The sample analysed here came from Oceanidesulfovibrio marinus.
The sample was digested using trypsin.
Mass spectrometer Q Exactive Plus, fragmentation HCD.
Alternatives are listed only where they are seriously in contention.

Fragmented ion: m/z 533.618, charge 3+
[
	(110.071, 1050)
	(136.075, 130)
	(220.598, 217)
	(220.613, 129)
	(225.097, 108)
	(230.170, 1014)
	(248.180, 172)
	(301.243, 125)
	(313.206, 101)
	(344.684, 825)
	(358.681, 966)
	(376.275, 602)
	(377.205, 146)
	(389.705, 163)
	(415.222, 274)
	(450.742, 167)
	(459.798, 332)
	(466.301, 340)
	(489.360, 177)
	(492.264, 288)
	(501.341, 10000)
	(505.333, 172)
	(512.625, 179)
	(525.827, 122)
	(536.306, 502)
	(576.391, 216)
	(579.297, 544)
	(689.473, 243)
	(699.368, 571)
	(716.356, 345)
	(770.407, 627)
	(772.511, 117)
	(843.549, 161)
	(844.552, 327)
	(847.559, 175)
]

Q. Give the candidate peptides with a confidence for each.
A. {"[+229.1629]-FDSHLAYC[+57.0215]K[+229.1629]": 0.99}

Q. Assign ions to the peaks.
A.
376.275 y1
536.306 y2
699.368 y3
770.407 y4
492.264 b2
579.297 b3
716.356 b4
358.681 b4++
415.222 b5++
450.742 b6++
110.071 Imm-H
136.075 Imm-Y
230.170 cleaved tag

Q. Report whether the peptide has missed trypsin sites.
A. The peptide contains none.

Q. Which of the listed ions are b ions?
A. b2, b3, b4, b5 and b6.

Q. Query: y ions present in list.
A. y1, y2, y3 and y4.